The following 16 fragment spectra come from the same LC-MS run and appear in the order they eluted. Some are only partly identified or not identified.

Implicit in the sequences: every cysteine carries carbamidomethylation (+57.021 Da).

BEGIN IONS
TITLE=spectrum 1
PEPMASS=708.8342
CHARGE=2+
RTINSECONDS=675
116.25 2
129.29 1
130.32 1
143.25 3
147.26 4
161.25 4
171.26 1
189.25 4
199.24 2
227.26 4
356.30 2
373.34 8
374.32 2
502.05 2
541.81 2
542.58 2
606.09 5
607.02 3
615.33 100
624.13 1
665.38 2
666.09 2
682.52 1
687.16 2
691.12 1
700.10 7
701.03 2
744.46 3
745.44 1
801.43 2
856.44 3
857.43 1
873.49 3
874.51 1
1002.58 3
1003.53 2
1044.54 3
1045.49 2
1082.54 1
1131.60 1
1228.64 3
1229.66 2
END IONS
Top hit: STPEEEGRSAPEK
Certainty: uncertain
Neutral mass: 1415.654 Da
Marked peaks: -

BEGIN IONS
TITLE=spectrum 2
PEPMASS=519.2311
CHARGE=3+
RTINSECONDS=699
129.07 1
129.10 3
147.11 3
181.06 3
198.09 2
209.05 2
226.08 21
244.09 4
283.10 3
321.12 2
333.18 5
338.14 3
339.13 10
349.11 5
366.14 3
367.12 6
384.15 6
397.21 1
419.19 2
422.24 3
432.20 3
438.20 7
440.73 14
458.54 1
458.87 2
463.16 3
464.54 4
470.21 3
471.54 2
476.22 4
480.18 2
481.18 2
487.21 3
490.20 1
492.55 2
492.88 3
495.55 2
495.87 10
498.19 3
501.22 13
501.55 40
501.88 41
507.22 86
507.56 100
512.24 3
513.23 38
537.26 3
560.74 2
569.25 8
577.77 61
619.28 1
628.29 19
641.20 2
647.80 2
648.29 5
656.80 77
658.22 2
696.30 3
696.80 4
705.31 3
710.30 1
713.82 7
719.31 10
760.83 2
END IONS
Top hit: ENGTNCSQKDFQK
Certainty: secure
Elemental formula: C62H98N20O25S
Neutral mass: 1554.671 Da
Marked peaks:
ion	m/z
y1-H2O	129.10
y1	147.11
b2-H2O	226.08
b2	244.09
b3-H2O	283.10
y5^2	333.18
b4-H2O	384.15
y6^2	397.21
y10^3	419.19
y3	422.24
y11^3	438.20
y7^2	440.73
internal-TNCS	463.16
y12^3	476.22
b5-H2O	498.19
y8-NH3^2	512.24
precursor-H2O^3	513.23
y4	537.26
y9-NH3^2	569.25
y9^2	577.77
y10-H2O^2	619.28
y10^2	628.29
y11-H2O^2	647.80
y11-NH3^2	648.29
y11^2	656.80
b6-H2O	658.22
y12-NH3^2	705.31
y12^2	713.82

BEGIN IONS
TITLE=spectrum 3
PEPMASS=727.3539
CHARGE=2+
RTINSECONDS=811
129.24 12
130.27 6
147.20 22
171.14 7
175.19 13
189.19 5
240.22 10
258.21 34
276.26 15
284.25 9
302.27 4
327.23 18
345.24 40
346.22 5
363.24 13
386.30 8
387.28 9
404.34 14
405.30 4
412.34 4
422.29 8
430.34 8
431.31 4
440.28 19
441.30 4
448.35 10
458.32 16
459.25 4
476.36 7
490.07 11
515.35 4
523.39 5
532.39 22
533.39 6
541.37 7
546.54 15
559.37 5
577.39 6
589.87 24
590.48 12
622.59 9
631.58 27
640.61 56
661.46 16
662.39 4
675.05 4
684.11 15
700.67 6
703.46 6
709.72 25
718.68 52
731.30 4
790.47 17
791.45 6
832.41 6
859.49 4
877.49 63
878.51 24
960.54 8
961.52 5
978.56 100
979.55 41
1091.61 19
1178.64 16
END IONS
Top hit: SSTSLTSEEKQEK
Certainty: uncertain
Neutral mass: 1452.693 Da
Marked peaks: -

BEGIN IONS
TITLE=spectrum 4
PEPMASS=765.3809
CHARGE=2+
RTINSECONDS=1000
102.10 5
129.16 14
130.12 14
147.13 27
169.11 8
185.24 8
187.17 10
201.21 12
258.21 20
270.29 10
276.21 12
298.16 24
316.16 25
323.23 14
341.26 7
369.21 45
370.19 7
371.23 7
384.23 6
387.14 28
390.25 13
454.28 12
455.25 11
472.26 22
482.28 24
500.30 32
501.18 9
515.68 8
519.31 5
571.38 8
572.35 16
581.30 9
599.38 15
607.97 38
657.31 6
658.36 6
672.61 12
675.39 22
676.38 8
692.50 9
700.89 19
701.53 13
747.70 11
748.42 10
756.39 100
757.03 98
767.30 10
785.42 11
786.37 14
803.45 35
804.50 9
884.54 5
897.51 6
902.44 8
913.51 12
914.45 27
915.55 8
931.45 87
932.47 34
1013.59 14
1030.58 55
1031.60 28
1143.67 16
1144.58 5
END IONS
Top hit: EGEALVQQRENEK
Certainty: uncertain
Neutral mass: 1528.747 Da
Marked peaks:
ion	m/z
b4	387.14
b6-H2O	581.30
y6-NH3	786.37
y7	931.45

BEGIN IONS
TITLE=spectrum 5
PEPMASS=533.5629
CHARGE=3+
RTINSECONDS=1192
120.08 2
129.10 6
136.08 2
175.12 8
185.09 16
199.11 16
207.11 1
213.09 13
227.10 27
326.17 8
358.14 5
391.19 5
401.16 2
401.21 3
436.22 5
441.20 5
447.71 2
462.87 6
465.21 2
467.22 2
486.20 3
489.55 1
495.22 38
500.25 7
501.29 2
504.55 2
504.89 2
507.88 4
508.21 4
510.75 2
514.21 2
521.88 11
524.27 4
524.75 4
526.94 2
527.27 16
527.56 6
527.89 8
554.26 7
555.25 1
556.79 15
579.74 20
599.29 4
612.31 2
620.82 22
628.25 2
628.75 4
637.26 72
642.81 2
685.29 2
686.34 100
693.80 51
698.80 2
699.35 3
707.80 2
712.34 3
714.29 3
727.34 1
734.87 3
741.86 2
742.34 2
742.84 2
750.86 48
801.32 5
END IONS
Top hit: DPLDNDKSCYSER
Certainty: secure
Elemental formula: C64H99N19O27S
Neutral mass: 1597.667 Da
Marked peaks:
ion	m/z
imm(Y)	136.08
y1	175.12
a2	185.09
b2	213.09
b3	326.17
y3	391.19
y6^2	401.16
b4	441.20
y11^3	462.87
y7^2	465.21
y12^3	495.22
b9-H2O^2	514.21
precursor-H2O^3	527.56
precursor-NH3^3	527.89
y4	554.26
y9^2	579.74
y10-H2O^2	628.25
y10-NH3^2	628.75
y10^2	637.26
y11-NH3^2	685.29
y11^2	693.80
y5	714.29
y6	801.32

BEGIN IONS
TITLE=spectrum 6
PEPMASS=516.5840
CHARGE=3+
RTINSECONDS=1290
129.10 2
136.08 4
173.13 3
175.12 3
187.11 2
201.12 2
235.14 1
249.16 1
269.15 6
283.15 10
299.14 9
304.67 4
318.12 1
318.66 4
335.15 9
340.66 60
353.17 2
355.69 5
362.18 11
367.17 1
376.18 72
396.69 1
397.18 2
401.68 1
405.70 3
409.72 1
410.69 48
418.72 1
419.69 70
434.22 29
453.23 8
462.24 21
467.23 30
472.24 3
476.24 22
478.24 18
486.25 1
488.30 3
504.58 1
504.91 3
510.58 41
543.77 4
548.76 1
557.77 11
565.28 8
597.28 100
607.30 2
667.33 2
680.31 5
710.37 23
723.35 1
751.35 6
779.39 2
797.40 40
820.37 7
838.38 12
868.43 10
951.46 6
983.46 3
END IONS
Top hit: DVRGHDASIYVCR
Certainty: secure
Elemental formula: C64H102N22O21S
Neutral mass: 1546.730 Da
Marked peaks:
ion	m/z
imm(Y)	136.08
internal-SI-CO	173.13
y1	175.12
a2	187.11
internal-SI	201.12
b5^2	283.15
y4^2	299.14
y2-NH3	318.12
y2	335.15
b6^2	340.66
y5^2	355.69
b7-H2O^2	367.17
b7^2	376.18
b8-H2O^2	410.69
b8^2	419.69
y3	434.22
b9-H2O^2	467.23
b9^2	476.24
y12^3	478.24
precursor-H2O^3	510.58
b10-H2O^2	548.76
b10^2	557.77
b5	565.28
y4	597.28
b11^2	607.30
y11^2	667.33
b6	680.31
y5	710.37
a7	723.35
b7	751.35
y6-H2O	779.39
y6	797.40
b8-H2O	820.37
b8	838.38
y7	868.43
b9	951.46
y8	983.46

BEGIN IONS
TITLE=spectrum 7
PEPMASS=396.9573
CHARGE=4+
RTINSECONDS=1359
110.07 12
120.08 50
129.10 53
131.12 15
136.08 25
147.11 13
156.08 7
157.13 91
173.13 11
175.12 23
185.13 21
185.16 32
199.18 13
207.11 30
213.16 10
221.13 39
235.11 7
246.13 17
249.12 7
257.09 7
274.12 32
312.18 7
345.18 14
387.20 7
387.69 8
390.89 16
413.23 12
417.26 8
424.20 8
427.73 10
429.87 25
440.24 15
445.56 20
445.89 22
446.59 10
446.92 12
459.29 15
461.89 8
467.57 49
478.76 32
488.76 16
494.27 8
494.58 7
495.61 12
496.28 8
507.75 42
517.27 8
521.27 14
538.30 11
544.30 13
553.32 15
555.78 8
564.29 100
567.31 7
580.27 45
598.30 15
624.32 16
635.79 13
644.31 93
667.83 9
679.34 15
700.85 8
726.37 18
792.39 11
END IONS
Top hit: AILCLCKQGQTHR
Certainty: secure
Elemental formula: C65H113N23O19S2
Neutral mass: 1583.800 Da
Marked peaks:
ion	m/z
imm(H)	110.07
a2	157.13
y1	175.12
b2	185.13
internal-LC-CO	246.13
internal-LC	274.12
y2	312.18
internal-ILC	387.20
y3	413.23
y7^2	427.73
y10^3	429.87
b4-H2O	440.24
y11^3	467.57
y8^2	507.75
b5-H2O	553.32
y9-NH3^2	555.78
y9^2	564.29
y5	598.30
y10-NH3^2	635.79
y10^2	644.31
y11^2	700.85
y6	726.37

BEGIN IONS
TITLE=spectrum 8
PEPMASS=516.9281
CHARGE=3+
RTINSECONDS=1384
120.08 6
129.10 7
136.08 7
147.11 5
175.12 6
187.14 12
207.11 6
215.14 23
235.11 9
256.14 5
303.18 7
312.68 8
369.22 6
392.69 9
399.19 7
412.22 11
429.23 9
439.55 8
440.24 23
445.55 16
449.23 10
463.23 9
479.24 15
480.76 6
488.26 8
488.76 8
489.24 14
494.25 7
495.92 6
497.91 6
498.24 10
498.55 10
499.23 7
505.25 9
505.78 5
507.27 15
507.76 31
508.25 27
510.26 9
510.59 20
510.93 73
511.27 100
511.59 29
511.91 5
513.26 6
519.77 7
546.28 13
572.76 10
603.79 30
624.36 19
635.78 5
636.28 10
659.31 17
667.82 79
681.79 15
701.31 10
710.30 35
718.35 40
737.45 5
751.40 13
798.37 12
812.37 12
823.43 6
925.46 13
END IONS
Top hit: LTQDMSQDEKVVR
Certainty: secure
Elemental formula: C63H109N19O24S
Neutral mass: 1547.762 Da
Marked peaks:
ion	m/z
y1	175.12
a2	187.14
b2	215.14
y11^3	445.55
y12^3	479.24
y8^2	480.76
precursor-H2O^3	510.93
precursor-H2O^3 isotope	511.27
y9^2	546.28
y10^2	603.79
y11-NH3^2	659.31
y11^2	667.82
y12^2	718.35
Probably co-isolated: GFSRNSYLLAHQR, charge 3, m/z 516.94; its peaks: y2 303.18, y3 440.24, y5 624.36, y6 737.45, b7 812.37, b8 925.46

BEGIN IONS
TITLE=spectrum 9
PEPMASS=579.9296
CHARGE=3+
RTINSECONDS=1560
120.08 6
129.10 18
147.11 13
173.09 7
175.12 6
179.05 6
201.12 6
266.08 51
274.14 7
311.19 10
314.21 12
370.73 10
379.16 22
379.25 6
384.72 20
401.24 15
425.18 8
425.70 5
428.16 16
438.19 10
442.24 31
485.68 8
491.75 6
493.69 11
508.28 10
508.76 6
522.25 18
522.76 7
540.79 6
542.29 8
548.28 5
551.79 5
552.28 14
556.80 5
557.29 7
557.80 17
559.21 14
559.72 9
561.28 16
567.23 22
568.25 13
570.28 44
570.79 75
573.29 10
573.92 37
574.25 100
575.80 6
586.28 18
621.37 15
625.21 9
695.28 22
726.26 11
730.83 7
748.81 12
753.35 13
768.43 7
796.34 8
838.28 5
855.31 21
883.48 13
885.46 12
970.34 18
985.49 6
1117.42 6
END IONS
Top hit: KIHEIFDCQECMK
Certainty: secure
Elemental formula: C73H116N20O23S3
Neutral mass: 1736.767 Da
Marked peaks:
ion	m/z
imm(F)	120.08
y1-H2O	129.10
y1	147.11
b5^2	311.19
b3	379.25
b6^2	384.72
y6^2	428.16
y3	438.19
b7^2	442.24
y7^2	485.68
b4	508.28
b8^2	522.25
y8^2	559.21
y4	567.23
precursor-H2O^3	573.92
precursor-NH3^3	574.25
b9^2	586.28
b5	621.37
y5	695.28
y11^2	748.81
b6	768.43
b12^2	796.34
y6-NH3	838.28
y6	855.31
b7	883.48
y7	970.34
y8	1117.42

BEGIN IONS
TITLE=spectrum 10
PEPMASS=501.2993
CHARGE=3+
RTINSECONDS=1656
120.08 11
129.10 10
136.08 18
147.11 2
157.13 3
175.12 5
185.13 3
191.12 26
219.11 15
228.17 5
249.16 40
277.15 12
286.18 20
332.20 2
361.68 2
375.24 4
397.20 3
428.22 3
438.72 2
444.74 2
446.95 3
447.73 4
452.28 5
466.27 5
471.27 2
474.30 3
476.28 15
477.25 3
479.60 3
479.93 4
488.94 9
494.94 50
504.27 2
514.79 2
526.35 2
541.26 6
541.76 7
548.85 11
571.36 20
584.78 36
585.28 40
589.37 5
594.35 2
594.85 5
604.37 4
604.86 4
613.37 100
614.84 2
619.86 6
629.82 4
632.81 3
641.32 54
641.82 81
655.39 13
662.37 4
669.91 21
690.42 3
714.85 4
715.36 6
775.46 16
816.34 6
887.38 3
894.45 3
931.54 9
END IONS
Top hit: YIEARLGKPSLVR
Certainty: secure
Elemental formula: C68H116N20O18
Neutral mass: 1500.876 Da
Marked peaks:
ion	m/z
imm(Y)	136.08
y1	175.12
a2	249.16
b2	277.15
y5^2	286.18
y12^3	446.95
b8^2	466.27
y4	474.30
b9^2	514.79
y10^2	548.85
y5	571.36
y11-H2O^2	604.37
y11-NH3^2	604.86
y11^2	613.37
b12-H2O^2	655.39
y12^2	669.91
b8	931.54

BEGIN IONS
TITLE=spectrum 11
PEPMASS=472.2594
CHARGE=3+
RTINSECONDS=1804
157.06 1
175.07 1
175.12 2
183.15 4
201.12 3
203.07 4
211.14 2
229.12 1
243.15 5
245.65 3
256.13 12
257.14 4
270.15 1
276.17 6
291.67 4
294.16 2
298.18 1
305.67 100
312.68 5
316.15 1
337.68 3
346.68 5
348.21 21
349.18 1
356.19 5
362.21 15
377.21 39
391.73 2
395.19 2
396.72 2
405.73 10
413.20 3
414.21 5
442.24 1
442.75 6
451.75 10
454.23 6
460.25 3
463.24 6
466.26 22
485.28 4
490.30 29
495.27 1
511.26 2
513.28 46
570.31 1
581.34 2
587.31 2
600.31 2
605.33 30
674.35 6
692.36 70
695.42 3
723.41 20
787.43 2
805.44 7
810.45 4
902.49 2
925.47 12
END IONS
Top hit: AARDVPLSDLTTR
Certainty: secure
Elemental formula: C59H103N19O21
Neutral mass: 1413.756 Da
Marked peaks:
ion	m/z
internal-SD-CO	175.07
y1	175.12
internal-PL-CO	183.15
internal-LS	201.12
internal-SD	203.07
internal-PL	211.14
internal-DL	229.12
y4^2	245.65
b5^2	257.14
y2	276.17
y5-H2O^2	294.16
internal-PLS	298.18
b6^2	305.67
internal-LSD	316.15
y6-H2O^2	337.68
y6^2	346.68
b7^2	362.21
y3	377.21
b8-H2O^2	396.72
b8^2	405.73
internal-PLSD	413.20
b4	414.21
internal-ARDV	442.24
y8-H2O^2	442.75
y8^2	451.75
b9-H2O^2	454.23
b9^2	463.24
precursor-H2O^3	466.26
a5	485.28
y4	490.30
b5-H2O	495.27
b5	513.28
b11^2	570.31
y5-H2O	587.31
y5	605.33
y6-H2O	674.35
y6	692.36
a7	695.42
b7	723.41
y7-H2O	787.43
y7	805.44
b8	810.45
y8	902.49
b9	925.47

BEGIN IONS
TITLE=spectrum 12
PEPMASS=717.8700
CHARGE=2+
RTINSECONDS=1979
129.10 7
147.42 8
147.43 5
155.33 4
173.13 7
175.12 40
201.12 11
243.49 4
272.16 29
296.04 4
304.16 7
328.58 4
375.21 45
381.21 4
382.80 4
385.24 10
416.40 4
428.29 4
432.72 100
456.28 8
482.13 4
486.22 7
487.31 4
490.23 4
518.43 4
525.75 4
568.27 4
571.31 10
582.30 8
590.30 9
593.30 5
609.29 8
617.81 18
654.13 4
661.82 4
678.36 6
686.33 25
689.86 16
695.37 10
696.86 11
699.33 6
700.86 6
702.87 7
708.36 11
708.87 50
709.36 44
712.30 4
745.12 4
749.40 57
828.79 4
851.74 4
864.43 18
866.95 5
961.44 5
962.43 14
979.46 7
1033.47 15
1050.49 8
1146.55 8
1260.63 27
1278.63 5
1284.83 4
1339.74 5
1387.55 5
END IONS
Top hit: SLALADDAAFRER
Certainty: secure
Elemental formula: C61H99N19O21
Neutral mass: 1433.725 Da
Marked peaks:
ion	m/z
a2	173.13
y1	175.12
b2	201.12
b3	272.16
y2	304.16
y6^2	375.21
b4	385.24
a5	428.29
y7^2	432.72
b5	456.28
y8^2	490.23
y9^2	525.75
b6	571.31
y10^2	582.30
y4-NH3	590.30
y11-NH3^2	609.29
y11^2	617.81
y5	678.36
b7	686.33
precursor-H2O^2	708.87
precursor-NH3^2	709.36
y6	749.40
y7	864.43
y8-H2O	961.44
y8-NH3	962.43
y8	979.46
y9-NH3	1033.47
y9	1050.49
y10-NH3	1146.55
b12	1260.63

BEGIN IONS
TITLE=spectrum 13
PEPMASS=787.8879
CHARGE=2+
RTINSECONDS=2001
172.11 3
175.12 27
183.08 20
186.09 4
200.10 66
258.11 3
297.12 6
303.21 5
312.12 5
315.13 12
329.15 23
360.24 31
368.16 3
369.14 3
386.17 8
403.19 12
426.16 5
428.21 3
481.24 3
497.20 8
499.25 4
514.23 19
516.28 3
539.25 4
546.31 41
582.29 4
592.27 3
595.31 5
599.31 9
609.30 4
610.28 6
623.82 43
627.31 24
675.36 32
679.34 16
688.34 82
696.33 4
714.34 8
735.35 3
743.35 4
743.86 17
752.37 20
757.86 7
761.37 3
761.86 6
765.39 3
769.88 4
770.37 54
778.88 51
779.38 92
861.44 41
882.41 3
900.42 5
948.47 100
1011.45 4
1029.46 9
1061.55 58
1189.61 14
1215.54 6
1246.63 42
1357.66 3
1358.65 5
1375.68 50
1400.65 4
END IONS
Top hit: AQEGQLSWEWGKR
Certainty: secure
Elemental formula: C70H103N21O21
Neutral mass: 1573.761 Da
Marked peaks:
ion	m/z
a2	172.11
y1	175.12
b2-NH3	183.08
internal-GQ	186.09
b2	200.10
internal-QE	258.11
internal-QEG-H2O	297.12
y2	303.21
b3-NH3	312.12
internal-QEG	315.13
b3	329.15
y3	360.24
b4-H2O	368.16
b4-NH3	369.14
b4	386.17
internal-EGQL	428.21
b5-NH3	497.20
b5	514.23
y4	546.31
y9^2	595.31
a6	599.31
b6-H2O	609.30
b6-NH3	610.28
y10^2	623.82
b6	627.31
y5	675.36
y11-H2O^2	679.34
y11^2	688.34
b7-H2O	696.33
b7	714.34
y12-NH3^2	743.86
y12^2	752.37
precursor-H2O^2	778.88
precursor-NH3^2	779.38
y6	861.44
b8-H2O	882.41
b8	900.42
y7	948.47
b9-H2O	1011.45
b9	1029.46
y8	1061.55
y9	1189.61
b10	1215.54
y10	1246.63
y11-H2O	1357.66
y11-NH3	1358.65
y11	1375.68
b12	1400.65

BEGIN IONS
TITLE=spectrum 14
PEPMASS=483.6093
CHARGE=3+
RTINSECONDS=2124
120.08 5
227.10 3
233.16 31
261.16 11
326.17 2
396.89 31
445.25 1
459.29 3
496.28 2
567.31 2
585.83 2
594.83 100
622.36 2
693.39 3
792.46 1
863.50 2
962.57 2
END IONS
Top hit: FIPEVAVAYPKSK
Certainty: secure
Elemental formula: C70H109N15O18
Neutral mass: 1447.806 Da
Marked peaks:
ion	m/z
imm(F)	120.08
internal-PE	227.10
a2	233.16
b2	261.16
internal-PEV	326.17
y11^3	396.89
y4	459.29
internal-PEVAV	496.28
internal-PEVAVA	567.31
y11-H2O^2	585.83
y11^2	594.83
y5	622.36
y6	693.39
y7	792.46
y8	863.50
y9	962.57

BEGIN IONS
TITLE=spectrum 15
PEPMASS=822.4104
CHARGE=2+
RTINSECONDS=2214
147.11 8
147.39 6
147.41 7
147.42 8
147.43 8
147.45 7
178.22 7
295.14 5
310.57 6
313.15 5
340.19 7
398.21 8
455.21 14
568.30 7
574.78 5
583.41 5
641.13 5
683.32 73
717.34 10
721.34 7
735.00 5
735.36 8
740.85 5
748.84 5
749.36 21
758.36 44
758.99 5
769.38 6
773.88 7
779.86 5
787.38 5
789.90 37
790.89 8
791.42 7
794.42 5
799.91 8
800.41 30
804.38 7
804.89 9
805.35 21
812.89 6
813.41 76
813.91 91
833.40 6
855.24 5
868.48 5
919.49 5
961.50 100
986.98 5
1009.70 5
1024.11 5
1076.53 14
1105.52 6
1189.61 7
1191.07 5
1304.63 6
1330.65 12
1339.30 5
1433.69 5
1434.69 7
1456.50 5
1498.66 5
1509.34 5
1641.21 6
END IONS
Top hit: PLEDLDPFYRNHK
Certainty: secure
Elemental formula: C75H110N20O22
Neutral mass: 1642.806 Da
Marked peaks:
ion	m/z
y1	147.11
b3	340.19
b4	455.21
b5	568.30
b6	683.32
y11^2	717.34
b12^2	749.36
y12^2	773.88
precursor-H2O^2	813.41
precursor-H2O^2 isotope	813.91
y7	961.50
y8	1076.53
y9	1189.61
y10	1304.63
y11	1433.69
y11 isotope	1434.69

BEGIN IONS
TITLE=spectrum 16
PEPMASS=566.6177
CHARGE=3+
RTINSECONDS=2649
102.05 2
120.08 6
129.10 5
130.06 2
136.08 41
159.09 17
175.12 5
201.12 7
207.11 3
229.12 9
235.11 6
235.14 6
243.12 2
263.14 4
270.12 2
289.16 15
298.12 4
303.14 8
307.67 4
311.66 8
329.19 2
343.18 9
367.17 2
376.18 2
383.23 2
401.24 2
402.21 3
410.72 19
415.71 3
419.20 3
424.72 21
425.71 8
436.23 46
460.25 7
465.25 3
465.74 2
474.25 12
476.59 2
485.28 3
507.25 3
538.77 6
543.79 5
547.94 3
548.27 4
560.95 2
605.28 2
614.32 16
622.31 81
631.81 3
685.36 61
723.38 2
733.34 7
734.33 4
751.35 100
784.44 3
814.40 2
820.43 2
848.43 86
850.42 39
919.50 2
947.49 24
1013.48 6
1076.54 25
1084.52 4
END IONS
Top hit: TRNLEAYVEWFNR
Certainty: secure
Elemental formula: C77H112N22O22
Neutral mass: 1696.831 Da
Marked peaks:
ion	m/z
imm(E)	102.05
imm(F)	120.08
imm(Y)	136.08
imm(W)	159.09
y1	175.12
internal-VE-CO	201.12
internal-AY-CO	207.11
internal-VE	229.12
internal-AY	235.11
internal-YV-CO	235.14
internal-YV	263.14
y2	289.16
y4-NH3^2	303.14
b5^2	307.67
y4^2	311.66
b6^2	343.18
y5-H2O^2	367.17
y5^2	376.18
b7-H2O^2	415.71
y3-NH3	419.20
b7^2	424.72
y6^2	425.71
y3	436.23
b8-H2O^2	465.25
b8-NH3^2	465.74
b8^2	474.25
b4	485.28
y7^2	507.25
b9^2	538.77
precursor-NH3^3	560.95
y4-NH3	605.28
b5	614.32
y4	622.31
b10^2	631.81
b6	685.36
y5-H2O	733.34
y5-NH3	734.33
y5	751.35
a7	820.43
b7	848.43
y6	850.42
a8	919.50
b8	947.49
y7	1013.48
b9	1076.54
y8	1084.52

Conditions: Experimental condition: run type: standard. Precursors were fragmented using HCD. Sample: chemically synthesised peptides.